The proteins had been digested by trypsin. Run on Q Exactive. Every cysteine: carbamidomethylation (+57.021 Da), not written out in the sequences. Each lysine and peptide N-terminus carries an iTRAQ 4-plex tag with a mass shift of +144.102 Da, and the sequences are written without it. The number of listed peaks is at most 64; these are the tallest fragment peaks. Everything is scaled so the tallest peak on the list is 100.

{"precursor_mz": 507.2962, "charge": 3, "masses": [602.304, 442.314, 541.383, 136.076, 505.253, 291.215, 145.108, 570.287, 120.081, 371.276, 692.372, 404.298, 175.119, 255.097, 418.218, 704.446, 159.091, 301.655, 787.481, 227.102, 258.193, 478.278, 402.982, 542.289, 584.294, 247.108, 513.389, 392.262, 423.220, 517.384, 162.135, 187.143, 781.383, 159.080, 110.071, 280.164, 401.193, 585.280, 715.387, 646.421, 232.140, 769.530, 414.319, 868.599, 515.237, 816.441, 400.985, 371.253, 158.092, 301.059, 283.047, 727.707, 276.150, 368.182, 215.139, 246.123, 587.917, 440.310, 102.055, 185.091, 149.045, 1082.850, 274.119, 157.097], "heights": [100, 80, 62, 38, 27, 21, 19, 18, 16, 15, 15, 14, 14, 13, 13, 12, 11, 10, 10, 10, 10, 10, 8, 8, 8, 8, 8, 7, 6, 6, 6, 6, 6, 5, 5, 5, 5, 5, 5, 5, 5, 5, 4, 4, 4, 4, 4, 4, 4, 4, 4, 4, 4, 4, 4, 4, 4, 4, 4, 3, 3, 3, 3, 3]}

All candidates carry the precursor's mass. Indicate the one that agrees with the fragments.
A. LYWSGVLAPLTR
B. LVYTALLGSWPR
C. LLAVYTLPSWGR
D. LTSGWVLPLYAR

It is C, LLAVYTLPSWGR. Matched b and y ions by option: 2 for A, 5 for B, 13 for C and 2 for D.

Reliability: high, 99%
Peak labels: 602.304 -> y5; 442.314 -> b3; 541.383 -> b4; 136.076 -> imm Y; 505.253 -> y4; 145.108 -> tag ion; 371.276 -> b2; 175.119 -> y1; 418.218 -> y3; 704.446 -> b5; 159.091 -> imm W; 301.655 -> y5^2; 787.481 -> b6-H2O; 258.193 -> b1; 584.294 -> y5-H2O; 513.389 -> a4; 187.143 -> TL-CO internal; 401.193 -> y3-NH3; 585.280 -> y5-NH3; 715.387 -> y6; 232.140 -> y2; 414.319 -> a3; 816.441 -> y7; 158.092 -> y1-NH3; 215.139 -> TL internal; 246.123 -> SW-CO internal; 185.091 -> PS internal; 274.119 -> SW internal; 157.097 -> PS-CO internal